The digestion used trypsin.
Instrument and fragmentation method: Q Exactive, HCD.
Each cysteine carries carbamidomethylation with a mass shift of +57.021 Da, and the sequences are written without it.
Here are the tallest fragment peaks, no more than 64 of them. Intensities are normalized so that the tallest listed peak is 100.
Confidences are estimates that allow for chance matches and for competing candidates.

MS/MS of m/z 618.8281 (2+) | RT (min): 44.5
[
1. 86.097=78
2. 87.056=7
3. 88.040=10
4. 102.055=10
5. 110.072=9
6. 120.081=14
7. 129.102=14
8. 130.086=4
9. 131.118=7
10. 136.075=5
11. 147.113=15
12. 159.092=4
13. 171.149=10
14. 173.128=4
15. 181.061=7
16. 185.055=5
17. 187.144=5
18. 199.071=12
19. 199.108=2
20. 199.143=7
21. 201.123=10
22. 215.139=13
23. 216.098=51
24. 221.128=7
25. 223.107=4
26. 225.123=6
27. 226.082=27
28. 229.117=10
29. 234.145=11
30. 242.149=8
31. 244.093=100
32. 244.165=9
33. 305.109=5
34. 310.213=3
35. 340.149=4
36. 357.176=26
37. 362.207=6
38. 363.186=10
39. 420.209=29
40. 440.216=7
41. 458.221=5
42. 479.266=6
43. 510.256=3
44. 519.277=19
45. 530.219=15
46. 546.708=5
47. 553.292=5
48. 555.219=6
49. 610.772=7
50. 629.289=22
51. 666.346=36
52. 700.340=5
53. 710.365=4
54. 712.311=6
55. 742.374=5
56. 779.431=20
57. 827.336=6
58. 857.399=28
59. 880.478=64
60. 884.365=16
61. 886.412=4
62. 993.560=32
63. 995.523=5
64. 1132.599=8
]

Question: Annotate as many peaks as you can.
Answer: immonium L/I 86.097, a1 87.056, immonium E 102.055, immonium F 120.081, y1-H2O 129.102, y1-NH3 130.086, y1 147.113, internal-IT-CO 187.144, internal-IT 215.139, a2 216.098, b2-H2O 226.082, b2 244.093, b3-NH3 340.149, b3 357.176, internal-TLF 362.207, y3 363.186, y4 420.209, b4-H2O 440.216, b4 458.221, y5 519.277, b5-H2O 553.292, y6 666.346, y7 779.431, y8 880.478, y9 993.560

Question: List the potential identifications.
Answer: NEITLFVGSEK - 0.99

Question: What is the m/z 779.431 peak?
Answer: Ion: y7. m/z: 779.431. Corresponds to the last 7 residues (LFVGSEK), charge 1+.